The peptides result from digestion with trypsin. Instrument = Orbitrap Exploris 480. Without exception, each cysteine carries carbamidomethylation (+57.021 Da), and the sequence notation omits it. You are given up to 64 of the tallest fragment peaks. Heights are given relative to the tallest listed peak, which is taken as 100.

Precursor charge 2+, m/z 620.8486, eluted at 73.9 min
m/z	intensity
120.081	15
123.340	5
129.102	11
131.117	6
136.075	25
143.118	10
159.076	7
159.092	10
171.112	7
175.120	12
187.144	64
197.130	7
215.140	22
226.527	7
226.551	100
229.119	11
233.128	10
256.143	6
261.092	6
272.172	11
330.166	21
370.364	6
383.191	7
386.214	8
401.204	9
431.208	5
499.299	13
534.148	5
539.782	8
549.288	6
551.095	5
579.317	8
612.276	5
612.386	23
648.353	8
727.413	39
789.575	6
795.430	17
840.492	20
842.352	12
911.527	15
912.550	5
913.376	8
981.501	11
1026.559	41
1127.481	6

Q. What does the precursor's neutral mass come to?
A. 1239.683 Da; that is (m/z − 1.00728) times 2.

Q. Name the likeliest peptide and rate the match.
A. TLDAIDLINPR (near certain, 99%)

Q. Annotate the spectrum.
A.
175.120 y1
187.144 a2
197.130 b2-18
215.140 b2
229.119 int LD
272.172 y2
330.166 b3
383.191 b4-18
386.214 y3
401.204 b4
499.299 y4
612.386 y5
727.413 y6
840.492 y7
911.527 y8
1026.559 y9
Probable second peptide in the scan: YPWFVSDVTK (2+, m/z 621.31): y5 549.288, y6 648.353, y7 795.430, y8 981.501